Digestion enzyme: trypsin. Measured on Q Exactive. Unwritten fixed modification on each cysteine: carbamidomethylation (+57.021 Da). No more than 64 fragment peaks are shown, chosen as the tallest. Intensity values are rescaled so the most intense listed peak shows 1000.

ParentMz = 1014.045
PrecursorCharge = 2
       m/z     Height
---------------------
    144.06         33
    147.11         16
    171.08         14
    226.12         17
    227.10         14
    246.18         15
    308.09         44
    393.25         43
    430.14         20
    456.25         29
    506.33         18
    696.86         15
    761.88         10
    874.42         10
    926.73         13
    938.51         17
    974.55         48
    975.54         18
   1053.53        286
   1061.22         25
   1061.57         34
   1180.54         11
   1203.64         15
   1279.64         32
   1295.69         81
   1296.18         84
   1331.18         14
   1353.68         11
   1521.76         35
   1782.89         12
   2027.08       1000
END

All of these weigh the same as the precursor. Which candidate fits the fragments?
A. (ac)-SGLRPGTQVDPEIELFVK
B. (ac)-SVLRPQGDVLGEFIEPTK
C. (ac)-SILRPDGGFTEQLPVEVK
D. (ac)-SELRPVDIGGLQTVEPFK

A, i.e. (ac)-SGLRPGTQVDPEIELFVK.

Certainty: confident
Assignments: 147.11: y(1), 246.18: y(2), 393.25: y(3), 456.25: b(4), 506.33: y(4), 696.86: b(13)^2+, 938.51: b(9), 974.55: y(8), 1053.53: b(10), 1279.64: b(12), 1521.76: b(14), 2027.08: precursor